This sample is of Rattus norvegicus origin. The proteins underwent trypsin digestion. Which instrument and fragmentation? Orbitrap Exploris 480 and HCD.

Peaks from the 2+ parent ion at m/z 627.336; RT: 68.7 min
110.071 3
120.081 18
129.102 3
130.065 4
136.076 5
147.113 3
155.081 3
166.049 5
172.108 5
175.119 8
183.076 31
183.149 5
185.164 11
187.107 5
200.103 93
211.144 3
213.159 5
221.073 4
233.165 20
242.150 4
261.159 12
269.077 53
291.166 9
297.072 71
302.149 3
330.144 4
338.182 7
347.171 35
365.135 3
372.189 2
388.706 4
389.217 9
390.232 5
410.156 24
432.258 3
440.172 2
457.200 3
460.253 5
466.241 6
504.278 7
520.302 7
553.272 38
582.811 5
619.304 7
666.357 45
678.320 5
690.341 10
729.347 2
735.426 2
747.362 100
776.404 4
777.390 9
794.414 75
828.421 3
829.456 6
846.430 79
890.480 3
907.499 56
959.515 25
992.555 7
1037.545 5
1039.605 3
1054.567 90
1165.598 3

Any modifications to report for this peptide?
None.

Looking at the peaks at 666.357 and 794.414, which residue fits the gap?
gap=128.057; residue=glutamine (Q); residue mass=128.059

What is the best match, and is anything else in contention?
AQFLQLSQYR - very strong

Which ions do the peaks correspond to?
120.081 imm. F
136.076 imm. Y
172.108 a2
175.119 y1
183.076 b2-NH3
200.103 b2
233.165 int FL-CO
242.150 int LQ
261.159 int FL
330.144 b3-NH3
338.182 y2
347.171 b3
388.706 y6-H2O(2+)
389.217 int QFL
432.258 a4
460.253 b4
466.241 y3
553.272 y4
582.811 y9-H2O(2+)
666.357 y5
776.404 y6-H2O
777.390 y6-NH3
794.414 y6
890.480 y7-NH3
907.499 y7
1037.545 y8-NH3
1054.567 y8
1165.598 y9-NH3

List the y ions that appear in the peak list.
y1, y2, y3, y4, y5, y6, y7 and y8.

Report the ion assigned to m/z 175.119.
That peak, m/z 175.119, is y1: the last residue (R), charge 1+.

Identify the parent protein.
GDH/6PGL endoplasmic bifunctional protein (H6pd, A6IUC4), residues 105 to 114.

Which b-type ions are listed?
b2, b3 and b4.